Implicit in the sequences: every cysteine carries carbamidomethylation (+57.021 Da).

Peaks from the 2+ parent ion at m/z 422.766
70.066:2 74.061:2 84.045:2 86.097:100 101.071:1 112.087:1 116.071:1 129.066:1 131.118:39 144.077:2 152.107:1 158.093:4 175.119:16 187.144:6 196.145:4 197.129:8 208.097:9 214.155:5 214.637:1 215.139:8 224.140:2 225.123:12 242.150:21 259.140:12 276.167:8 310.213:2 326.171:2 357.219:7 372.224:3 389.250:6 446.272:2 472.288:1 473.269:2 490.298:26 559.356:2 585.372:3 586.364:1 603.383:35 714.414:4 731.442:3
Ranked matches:
  LQITLTR [99%]
Chemical formula: C37H69N11O11
Calculated mass: 843.5178 Da
Matched intensity: 80%
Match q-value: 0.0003
Interpreted peaks: 74.06 is Imm-T, 84.05 is Imm-Q-NH3, 86.10 is Imm-L/I, 101.07 is Imm-Q, 112.09 is Imm-R-NH3, 158.09 is y1-NH3, 175.12 is y1, 187.14 is int. IT-CO, 197.13 is int. IT-H2O, 214.16 is a2, 215.14 is int. IT, 224.14 is b2-H2O, 225.12 is b2-NH3, 242.15 is b2, 259.14 is y2-NH3, 276.17 is y2, 357.22 is y6-H2O^2, 372.22 is y3-NH3, 389.25 is y3, 472.29 is y4-H2O, 473.27 is y4-NH3, 490.30 is y4, 585.37 is y5-H2O, 603.38 is y5, 714.41 is y6-NH3, 731.44 is y6

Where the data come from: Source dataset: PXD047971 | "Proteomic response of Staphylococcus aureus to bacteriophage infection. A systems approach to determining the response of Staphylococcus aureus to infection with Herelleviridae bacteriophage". This sample is of Staphylococcus aureus origin. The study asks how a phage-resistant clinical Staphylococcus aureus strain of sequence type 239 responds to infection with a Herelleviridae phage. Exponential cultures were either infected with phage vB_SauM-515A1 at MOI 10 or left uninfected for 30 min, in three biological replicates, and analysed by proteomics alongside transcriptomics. The sample: strain: SA191REV (sequence type 239); material: cells; medium: LB. Proteins were digested with trypsin. The instrument used was Q Exactive HF.